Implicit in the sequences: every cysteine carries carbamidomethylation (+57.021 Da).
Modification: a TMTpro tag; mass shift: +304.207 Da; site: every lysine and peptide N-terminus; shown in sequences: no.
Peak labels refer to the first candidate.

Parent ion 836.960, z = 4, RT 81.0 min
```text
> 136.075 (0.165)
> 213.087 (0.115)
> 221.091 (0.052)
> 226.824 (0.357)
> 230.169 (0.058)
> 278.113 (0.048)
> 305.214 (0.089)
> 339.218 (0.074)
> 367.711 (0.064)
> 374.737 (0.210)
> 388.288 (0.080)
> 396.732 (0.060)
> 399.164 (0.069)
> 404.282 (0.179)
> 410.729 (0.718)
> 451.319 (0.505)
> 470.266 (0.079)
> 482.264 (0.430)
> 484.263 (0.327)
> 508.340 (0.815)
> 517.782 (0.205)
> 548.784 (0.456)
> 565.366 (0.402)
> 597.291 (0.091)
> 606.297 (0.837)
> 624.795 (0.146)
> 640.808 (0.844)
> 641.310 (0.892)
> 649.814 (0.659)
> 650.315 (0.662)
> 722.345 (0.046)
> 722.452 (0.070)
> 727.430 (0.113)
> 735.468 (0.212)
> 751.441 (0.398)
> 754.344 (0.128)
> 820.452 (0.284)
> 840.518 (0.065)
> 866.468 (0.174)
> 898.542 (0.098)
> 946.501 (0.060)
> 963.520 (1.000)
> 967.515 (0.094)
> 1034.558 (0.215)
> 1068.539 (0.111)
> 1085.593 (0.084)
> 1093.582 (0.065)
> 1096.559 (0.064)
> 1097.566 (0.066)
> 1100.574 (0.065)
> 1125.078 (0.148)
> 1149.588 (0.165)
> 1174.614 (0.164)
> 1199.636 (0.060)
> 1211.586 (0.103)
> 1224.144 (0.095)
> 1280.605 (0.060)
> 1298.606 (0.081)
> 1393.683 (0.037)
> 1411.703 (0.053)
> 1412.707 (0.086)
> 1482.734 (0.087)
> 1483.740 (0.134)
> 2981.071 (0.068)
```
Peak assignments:
451.32 y1+ +K
508.34 y2+ +G
735.47 y5+ +GGI
1034.56 b6+
1149.59 b7+ +D
1068.54 b16++
1125.08 b17++ +L
1174.61 b18++ +V
1224.14 b19++ +V
1085.59 b7-CH4SO+
136.08 Y immonium
305.21 whole tag
First choice: M[+15.9949]IQNNLDPVIAEHPENLVVYGGIGK
Probability correct: 0.90
Modifications: oxidation on M1; Calculated mass: 3343.8095 Da; Matched intensity: 19%; Bond coverage: 9 of 24; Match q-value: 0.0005

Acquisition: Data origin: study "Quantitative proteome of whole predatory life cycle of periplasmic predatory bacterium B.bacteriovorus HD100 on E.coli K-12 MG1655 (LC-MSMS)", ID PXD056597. Sampled organism(s): Bdellovibrio bacteriovorus HD100. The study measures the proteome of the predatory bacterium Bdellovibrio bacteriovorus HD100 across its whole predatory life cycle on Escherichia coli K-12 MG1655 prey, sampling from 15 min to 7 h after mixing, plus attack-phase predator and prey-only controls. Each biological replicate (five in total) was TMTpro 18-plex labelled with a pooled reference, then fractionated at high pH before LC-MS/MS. Experimental condition: strain: HD100 and K-12 MG1655; material: cell pellet; genotype: wild type; medium: Ca/HEPES buffer. Peptides were generated by digestion with trypsin. Tandem mass spectra were obtained on Orbitrap Fusion Lumos.